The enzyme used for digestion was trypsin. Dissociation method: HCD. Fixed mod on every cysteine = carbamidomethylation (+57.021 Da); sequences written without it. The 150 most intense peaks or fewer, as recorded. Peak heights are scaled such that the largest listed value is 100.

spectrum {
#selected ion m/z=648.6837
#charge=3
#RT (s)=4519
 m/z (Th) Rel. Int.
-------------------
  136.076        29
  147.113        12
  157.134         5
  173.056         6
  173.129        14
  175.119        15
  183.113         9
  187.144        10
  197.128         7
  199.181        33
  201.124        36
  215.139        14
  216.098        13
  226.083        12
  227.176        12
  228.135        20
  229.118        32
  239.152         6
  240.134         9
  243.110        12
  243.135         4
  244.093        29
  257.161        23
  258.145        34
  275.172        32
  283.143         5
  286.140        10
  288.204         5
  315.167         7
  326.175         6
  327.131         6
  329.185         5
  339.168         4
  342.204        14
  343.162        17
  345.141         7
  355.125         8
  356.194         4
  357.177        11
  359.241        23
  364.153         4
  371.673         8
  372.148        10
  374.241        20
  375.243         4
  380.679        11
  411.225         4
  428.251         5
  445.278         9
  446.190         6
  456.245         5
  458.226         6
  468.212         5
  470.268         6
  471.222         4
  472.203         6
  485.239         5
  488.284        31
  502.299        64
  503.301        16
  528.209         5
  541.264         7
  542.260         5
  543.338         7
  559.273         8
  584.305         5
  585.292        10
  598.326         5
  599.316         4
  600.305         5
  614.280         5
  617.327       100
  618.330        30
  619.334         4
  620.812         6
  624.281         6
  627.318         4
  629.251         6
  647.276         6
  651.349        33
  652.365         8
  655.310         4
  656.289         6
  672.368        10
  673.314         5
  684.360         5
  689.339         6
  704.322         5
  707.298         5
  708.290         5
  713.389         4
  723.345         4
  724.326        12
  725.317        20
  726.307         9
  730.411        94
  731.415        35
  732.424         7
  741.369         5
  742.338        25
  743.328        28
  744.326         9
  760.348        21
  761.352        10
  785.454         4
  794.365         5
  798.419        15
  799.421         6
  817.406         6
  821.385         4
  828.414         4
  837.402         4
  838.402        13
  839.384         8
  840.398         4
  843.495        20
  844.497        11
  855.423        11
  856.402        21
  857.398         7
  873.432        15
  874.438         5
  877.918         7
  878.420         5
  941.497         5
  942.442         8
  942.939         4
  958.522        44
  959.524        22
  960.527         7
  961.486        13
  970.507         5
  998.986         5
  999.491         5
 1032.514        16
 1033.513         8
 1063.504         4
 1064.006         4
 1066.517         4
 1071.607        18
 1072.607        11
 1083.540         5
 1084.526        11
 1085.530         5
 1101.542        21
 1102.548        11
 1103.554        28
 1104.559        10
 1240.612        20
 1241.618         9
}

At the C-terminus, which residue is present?
Residue: lysine (K).

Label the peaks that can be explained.
147.113 [y1 +K], 275.172 [y2 +Q], 374.241 [y3 +V], 445.278 [y4 +A], 502.299 [y5 +G], 617.327 [y6 +D], 730.411 [y7 +L], 843.495 [y8 +I], 958.522 [y9 +D], 1071.607 [y10 +L], 215.139 [b2 +IT], 458.226 [b4 +EN], 559.273 [b5 +T], 673.314 [b6 +N], 760.348 [b7 +S], 873.432 [b8 +L], 1101.542 [b10 +LD], 257.161 [y2-H2O], 258.145 [y2-NH3], 428.251 [y4-NH3], 599.316 [y6-H2O], 600.305 [y6-NH3], 713.389 [y7-NH3], 941.497 [y9-NH3], 197.128 [b2-H2O], 326.175 [b3-H2O], 541.264 [b5-H2O], 655.310 [b6-H2O], 656.289 [b6-NH3], 742.338 [b7-H2O], 743.328 [b7-NH3], 855.423 [b8-H2O], 856.402 [b8-NH3], 1083.540 [b10-H2O], 1084.526 [b10-NH3], 187.144 [a2], 173.056 [int DG], 173.129 [int SL-CO], 183.113 [int SL-H2O], 201.124 [int SL], 216.098 [int NT], 226.083 [int EN-H2O], 228.135 [int VQ], 229.118 [int LD], 244.093 [int EN], 286.140 [int LDG], 315.167 [int NSL], 327.131 [int TEN-H2O], 342.204 [int LLD], 343.162 [int DGAV], 345.141 [int TEN], 356.194 [int GAVQ], 357.177 [int LDGA], 446.190 [int TENT], 375.243 [y3 isotope], 503.301 [y5 isotope], 618.330 [y6 isotope], 619.334 [y6 2nd isotope], 731.415 [y7 isotope], 732.424 [y7 2nd isotope], 744.326 [b7-NH3 isotope], 761.352 [b7 isotope], 844.497 [y8 isotope], 857.398 [b8-NH3 isotope], 874.438 [b8 isotope], 959.524 [y9 isotope], 960.527 [y9 2nd isotope], 1072.607 [y10 isotope], 1085.530 [b10-NH3 isotope], 1102.548 [b10 isotope]

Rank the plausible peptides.
ITENTNSLLDILDGAVQK
Confidence: 0.99
Further peaks fit a co-eluting peptide: LLNQELEFETHHAAYFYEAIR (4+), giving 175.119 [y1], 227.176 [b2], 288.204 [y2], 359.241 [y3], 488.284 [y4], 651.349 [y5], 798.419 [y6], 961.486 [y7], 1032.514 [y8], 1103.554 [y9], 1240.612 [y10]